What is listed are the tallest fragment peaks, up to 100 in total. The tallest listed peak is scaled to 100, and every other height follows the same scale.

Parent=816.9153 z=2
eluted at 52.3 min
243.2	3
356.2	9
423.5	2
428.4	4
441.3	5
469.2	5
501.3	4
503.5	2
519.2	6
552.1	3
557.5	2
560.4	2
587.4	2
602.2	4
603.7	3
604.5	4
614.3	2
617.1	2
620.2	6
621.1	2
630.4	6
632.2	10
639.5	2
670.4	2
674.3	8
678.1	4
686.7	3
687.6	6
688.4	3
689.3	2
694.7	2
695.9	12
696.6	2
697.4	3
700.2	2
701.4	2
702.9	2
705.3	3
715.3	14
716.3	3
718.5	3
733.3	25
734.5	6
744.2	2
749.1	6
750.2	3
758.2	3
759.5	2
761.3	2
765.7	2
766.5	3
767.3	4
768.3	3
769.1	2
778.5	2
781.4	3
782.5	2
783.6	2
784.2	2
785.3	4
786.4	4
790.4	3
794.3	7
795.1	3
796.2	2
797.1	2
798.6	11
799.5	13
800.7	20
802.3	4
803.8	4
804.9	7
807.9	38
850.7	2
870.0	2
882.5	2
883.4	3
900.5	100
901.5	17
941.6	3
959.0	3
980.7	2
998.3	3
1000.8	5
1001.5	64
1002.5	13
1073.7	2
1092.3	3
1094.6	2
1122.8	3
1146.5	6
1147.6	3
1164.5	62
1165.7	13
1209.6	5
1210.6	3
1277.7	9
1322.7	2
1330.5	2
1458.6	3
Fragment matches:
560.4	y_4
674.3	y_6 +GG
900.5	y_8 +PE
1001.5	y_9 +T
1164.5	y_10 +Y
1277.7	y_11 +I
695.9	y_12++ +L
243.2	b_2 +LE
356.2	b_3 +L
469.2	b_4 +I
632.2	b_5 +Y
733.3	b_6 +T
1330.5	b_12
1458.6	b_13 +Q
785.3	y_7-H2O
883.4	y_8-NH3
1146.5	y_10-H2O
614.3	b_5-H2O
715.3	b_6-H2O
941.6	b_8-H2O
441.3	a_4
604.5	a_5
807.9	precursor-H2O++
716.3	b_6-H2O iso1
734.5	b_6 iso1
901.5	y_8 iso1
1002.5	y_9 iso1
1165.7	y_10 iso1
Proposed peptides:
1. LELIYTPEGGQEQR | 99%
Mods: none | Calculated monoisotopic mass: 1631.8155 Da | Error: +0.3 ppm | Bond coverage: 9 of 13 | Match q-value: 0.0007 | Residues the ladder does not order: L1-E2, P7-E8, Q11-E12

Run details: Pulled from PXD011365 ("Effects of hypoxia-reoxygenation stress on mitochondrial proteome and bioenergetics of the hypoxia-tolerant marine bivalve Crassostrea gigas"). The sample analysed here came from Magallana gigas. The sample: material: gill mitochondria. Digest: trypsin. The fragments were produced by CID. The fragment scans are low resolution (about ±0.5 m/z).